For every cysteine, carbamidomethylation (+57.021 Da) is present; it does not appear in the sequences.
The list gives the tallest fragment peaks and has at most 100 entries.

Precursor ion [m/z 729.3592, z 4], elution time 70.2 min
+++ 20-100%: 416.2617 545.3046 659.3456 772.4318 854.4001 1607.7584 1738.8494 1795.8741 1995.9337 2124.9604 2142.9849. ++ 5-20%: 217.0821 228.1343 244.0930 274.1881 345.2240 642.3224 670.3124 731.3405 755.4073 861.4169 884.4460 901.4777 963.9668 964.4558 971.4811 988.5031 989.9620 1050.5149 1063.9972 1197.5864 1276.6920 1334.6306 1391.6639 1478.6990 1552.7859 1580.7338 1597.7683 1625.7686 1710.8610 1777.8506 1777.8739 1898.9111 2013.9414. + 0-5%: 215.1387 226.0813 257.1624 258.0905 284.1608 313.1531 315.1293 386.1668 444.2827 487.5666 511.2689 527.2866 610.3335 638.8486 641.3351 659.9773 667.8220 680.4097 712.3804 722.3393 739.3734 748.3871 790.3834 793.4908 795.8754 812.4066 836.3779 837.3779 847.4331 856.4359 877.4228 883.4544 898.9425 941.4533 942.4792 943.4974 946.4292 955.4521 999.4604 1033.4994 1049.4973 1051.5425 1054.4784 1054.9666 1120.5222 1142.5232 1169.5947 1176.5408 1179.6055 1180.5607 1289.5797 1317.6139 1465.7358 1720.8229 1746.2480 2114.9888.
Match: QDEPLRDPVFHGSFLGMSELNEAAVR (very strong, 99%)
Mods: none
Matched intensity: 80%
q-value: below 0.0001
Protein match: Uncharacterized protein (SMACR_01546, A0A8S9A0V1)
Location: 124-149
Residues the ladder does not order: Q1-D2, E3-R6, P8-V9, V25-R26
Fragment matches: 217.0821 int. SE, 226.0813 b2-18, 228.1343 int. LN, 244.0930 b2, 257.1624 y2-17, 274.1881 y2, 315.1293 int. NEA, 345.2240 y3, 386.1668 int. NEAA, 416.2617 y4, 527.2866 y5-18, 545.3046 y5, 641.3351 y6-18, 642.3224 y6-17, 659.3456 y6, 667.8220 b11^2, 722.3393 b6-17, 731.3405 b13-17^2, 739.3734 b6, 755.4073 y7-17, 772.4318 y7, 837.3779 b7-17, 854.4001 b7, 861.4169 b15-17^2, 883.4544 y8-18, 884.4460 y8-17, 901.4777 y8, 955.4521 b17-17^2, 963.9668 b17^2, 971.4811 y9-17, 988.5031 y9, 1033.4994 b9-17, 1050.5149 b9, 1169.5947 a10, 1180.5607 b10-17, 1197.5864 b10, 1317.6139 b11-17, 1391.6639 b12, 1478.6990 b13, 1597.7683 a14, 1607.7584 b14-18, 1625.7686 b14, 1710.8610 a15, 1720.8229 b15-18, 1738.8494 b15, 1777.8739 b16-18, 1795.8741 b16, 1995.9337 b18-18, 2013.9414 b18, 2114.9888 a19, 2124.9604 b19-18, 2142.9849 b19
Another precursor seems to contribute: VTTPINWVPGDDVIVHPSIK [z=3] - 444.2827 y4, 680.4097 y6, 793.4908 y7, 1276.6920 y12

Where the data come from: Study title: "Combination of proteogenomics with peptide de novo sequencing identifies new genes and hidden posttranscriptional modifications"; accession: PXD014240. The analysed material came from Sordaria macrospora. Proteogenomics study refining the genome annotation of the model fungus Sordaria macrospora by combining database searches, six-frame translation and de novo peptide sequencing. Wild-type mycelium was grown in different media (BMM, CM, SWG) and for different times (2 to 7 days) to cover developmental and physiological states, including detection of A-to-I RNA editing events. Sample conditions: strain: R19027 (wild type); genotype: wild type; genome: PRJNA391581; material: mycelium; time: 7 days; medium: BMM liquid medium; method: trypsin digestion, pH 8. The digestion used trypsin.